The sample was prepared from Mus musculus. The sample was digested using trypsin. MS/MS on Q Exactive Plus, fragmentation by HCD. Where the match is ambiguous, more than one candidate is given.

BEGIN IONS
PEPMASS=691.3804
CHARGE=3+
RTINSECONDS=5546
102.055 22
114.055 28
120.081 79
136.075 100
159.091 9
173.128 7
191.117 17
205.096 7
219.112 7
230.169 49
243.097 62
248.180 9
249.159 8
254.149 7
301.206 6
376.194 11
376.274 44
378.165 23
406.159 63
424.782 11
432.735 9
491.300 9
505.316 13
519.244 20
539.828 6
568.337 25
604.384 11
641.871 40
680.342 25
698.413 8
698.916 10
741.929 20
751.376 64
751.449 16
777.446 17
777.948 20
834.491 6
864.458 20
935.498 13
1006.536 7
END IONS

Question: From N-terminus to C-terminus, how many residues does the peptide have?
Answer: The peptide has 14 residues.

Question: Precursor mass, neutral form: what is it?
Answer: With 1.00728 as the proton mass, (m/z − 1.00728) × 3 = 2071.119 Da.

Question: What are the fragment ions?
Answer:
mz,ion
376.27,y1
491.30,y2
424.78,y3 2+
539.83,y5 2+
568.34,y6 2+
641.87,y7 2+
698.41,y8 2+
741.93,y9 2+
777.45,y10 2+
114.06,b1
243.10,b2
406.16,b3
519.24,b4
378.17,a3
205.10,int. FG
102.06,imm. E
120.08,imm. F
136.08,imm. Y
230.17,whole tag
698.92,y8 2+ isotope
777.95,y10 2+ isotope

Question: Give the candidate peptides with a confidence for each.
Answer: (+42.01)-AEYLASIFGTEK(+229.16)DK(+229.16), near certain